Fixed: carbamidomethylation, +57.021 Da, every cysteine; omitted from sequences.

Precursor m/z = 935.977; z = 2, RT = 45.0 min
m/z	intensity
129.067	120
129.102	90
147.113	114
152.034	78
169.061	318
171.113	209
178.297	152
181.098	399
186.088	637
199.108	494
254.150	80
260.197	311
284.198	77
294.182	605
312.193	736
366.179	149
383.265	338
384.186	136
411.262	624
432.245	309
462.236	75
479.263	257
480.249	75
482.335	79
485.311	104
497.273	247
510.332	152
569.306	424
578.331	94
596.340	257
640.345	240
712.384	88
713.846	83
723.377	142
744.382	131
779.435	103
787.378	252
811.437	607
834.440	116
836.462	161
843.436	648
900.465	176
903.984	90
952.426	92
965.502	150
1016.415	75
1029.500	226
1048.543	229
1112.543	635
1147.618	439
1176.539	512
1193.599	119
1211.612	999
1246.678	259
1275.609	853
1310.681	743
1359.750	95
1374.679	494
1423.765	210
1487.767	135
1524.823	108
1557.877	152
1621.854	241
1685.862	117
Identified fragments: y1 +K = 147.113 | y2 +L = 260.197 | y4 +GD = 432.245 | y5 +H = 569.306 | y6 +A = 640.345 | y7 +M[Oxidation] = 787.378 | y8 +L = 900.465 | y9 +E = 1029.500 | y10 +M[Oxidation] = 1176.539 | y11 +V = 1275.609 | y12 +V = 1374.679 | y13 +L = 1487.767 | y13++ = 744.382 | y15 +PT = 1685.862 | y15++ = 843.436 | b2 +GQ = 186.088 | b4 +PT = 384.186 | b5 +L = 497.273 | b6 +V = 596.340 | y1-H2O = 129.102 | y7-CH4SO = 723.377 | y8-CH4SO = 836.462 | y9-CH4SO = 965.502 | y10-CH4SO = 1112.543 | y11-CH4SO = 1211.612 | y12-CH4SO = 1310.681 | y13-CH4SO = 1423.765 | y13-CH4SO++ = 712.384 | y15-CH4SO = 1621.854 | y15-CH4SO++ = 811.437 | b2-NH3 = 169.061 | b4-H2O = 366.179 | b5-H2O = 479.263 | b5-NH3 = 480.249 | b6-H2O = 578.331 | internal PT-CO = 171.113 | internal PT-H2O = 181.098 | internal PT = 199.108 | internal PTL-H2O = 294.182 | internal PTL = 312.193 | internal PTLV = 411.262 | internal PTLVV = 510.332
Candidate sequences: {"GQPTLVVM[Oxidation]ELM[Oxidation]AHGDLK": "confident, 99%"}
Modified residues: oxidation on M8 and oxidation on M11 | Formula: C80H135N21O26S2 | Matched intensity: 82% | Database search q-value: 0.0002 | Source protein: Insulin receptor (INSR, P06213) | Residues: 1096-1112 | Species: Homo sapiens | Measured neutral mass: 1869.939 Da | Order not fixed by the main ion series: G1-Q2, P3-T4, G14-D15

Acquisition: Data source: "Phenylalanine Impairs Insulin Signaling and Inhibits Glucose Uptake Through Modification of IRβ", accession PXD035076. Organism(s): Homo sapiens. Sample details: strain: HepG2; material: cells; genotype: ectopic expression of FLAG-tagged insulin receptor; extract: anti-FLAG immunoprecipitation of insulin receptor, on-bead trypsin digest. Proteolytic enzyme: trypsin. Instrument: Orbitrap Fusion Lumos (fragmentation by HCD).